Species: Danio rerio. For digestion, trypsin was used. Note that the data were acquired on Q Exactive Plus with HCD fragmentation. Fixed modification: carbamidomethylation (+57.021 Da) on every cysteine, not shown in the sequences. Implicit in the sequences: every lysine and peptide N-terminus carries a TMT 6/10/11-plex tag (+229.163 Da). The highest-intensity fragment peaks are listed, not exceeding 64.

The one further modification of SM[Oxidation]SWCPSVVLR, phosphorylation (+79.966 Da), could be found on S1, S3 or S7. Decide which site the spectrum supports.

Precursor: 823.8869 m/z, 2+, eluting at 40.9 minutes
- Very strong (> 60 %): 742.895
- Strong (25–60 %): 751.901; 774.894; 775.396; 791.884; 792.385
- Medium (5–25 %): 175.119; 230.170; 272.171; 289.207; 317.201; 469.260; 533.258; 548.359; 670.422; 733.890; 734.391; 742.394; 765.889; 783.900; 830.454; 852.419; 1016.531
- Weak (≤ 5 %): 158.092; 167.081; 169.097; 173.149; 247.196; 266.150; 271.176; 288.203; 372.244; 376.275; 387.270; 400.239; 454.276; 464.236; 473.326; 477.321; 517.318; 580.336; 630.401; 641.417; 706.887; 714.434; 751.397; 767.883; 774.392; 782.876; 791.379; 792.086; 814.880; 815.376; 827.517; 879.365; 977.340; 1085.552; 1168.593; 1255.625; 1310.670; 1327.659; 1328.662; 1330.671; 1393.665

Putting the modification on S3 matches b1 at 317.201 and b2 at 464.236; putting it on S1 does not. Modification at S3 explains y6 at 670.422, y7 at 830.454 and y8 at 1016.531; modification at S7 does not. The location is S3: SM[Oxidation]S[Phospho]WCPSVVLR.

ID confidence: 0.99
Peak labels: 158.092 y1-NH3 | 175.119 y1 | 230.170 cleaved tag | 271.176 y2-NH3 | 288.203 y2 | 289.207 a1 | 317.201 b1 | 387.270 y3 | 400.239 b2-CH4SO | 464.236 b2 | 533.258 b3-H3PO4 | 670.422 y6 | 774.894 precursor-H3PO4^2 | 775.396 precursor-H3PO4^2 iso1 | 791.884 precursor-CH4SO^2 | 792.385 precursor-CH4SO^2 iso1 | 814.880 precursor-H2O^2 | 815.376 precursor-NH3^2 | 830.454 y7 | 879.365 b5-H3PO4 | 977.340 b5 | 1016.531 y8 | 1085.552 y9-H3PO4